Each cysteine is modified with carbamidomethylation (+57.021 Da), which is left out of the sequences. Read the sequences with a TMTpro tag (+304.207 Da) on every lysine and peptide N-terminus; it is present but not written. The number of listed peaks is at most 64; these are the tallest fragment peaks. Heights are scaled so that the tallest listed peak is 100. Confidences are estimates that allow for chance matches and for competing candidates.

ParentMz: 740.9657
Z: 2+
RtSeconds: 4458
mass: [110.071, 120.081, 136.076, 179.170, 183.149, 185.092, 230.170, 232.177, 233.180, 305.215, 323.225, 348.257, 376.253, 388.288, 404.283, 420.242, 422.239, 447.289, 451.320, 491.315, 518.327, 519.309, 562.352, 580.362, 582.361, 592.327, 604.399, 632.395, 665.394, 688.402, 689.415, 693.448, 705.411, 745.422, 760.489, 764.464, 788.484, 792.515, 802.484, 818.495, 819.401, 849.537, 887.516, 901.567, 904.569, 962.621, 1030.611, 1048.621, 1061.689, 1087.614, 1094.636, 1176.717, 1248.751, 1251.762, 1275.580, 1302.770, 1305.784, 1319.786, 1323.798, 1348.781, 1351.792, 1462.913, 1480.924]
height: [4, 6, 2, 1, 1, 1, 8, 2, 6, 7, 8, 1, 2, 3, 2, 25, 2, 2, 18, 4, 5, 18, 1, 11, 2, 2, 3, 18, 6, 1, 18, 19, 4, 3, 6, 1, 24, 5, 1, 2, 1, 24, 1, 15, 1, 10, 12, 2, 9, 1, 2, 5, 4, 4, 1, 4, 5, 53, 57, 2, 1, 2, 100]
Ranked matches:
#1 DVIGVLEK, probability 99%
Mods: only the fixed ones; Calculated mass: 1479.9158 Da; Precursor mass error: +0.7 ppm; Bond coverage: 7 of 7; From protein: Protein-tyrosine kinase 2-beta (Ptk2b, P70600); Residues: 633-640; Species: Rattus norvegicus
Annotation: 305.22 -> cleaved tag | 420.24 -> b1 | 451.32 -> y1 | 491.32 -> a2 | 519.31 -> b2 | 562.35 -> y2-H2O | 580.36 -> y2 | 604.40 -> a3 | 632.40 -> b3 | 689.42 -> b4 | 693.45 -> y3 | 760.49 -> a5 | 788.48 -> b5 | 792.52 -> y4 | 849.54 -> y5 | 901.57 -> b6 | 962.62 -> y6 | 1030.61 -> b7 | 1061.69 -> y7 | 1480.92 -> parent

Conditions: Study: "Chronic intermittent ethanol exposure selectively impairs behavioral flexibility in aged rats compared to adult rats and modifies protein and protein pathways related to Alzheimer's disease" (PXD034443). Organism(s): Rattus norvegicus. Sample conditions: material: hippocampus; time: aged (70 weeks old at start); tmt mix: ethanol gavage and water gavage rats; fraction: 4. Digestion enzyme: trypsin. MS used: Q Exactive HF.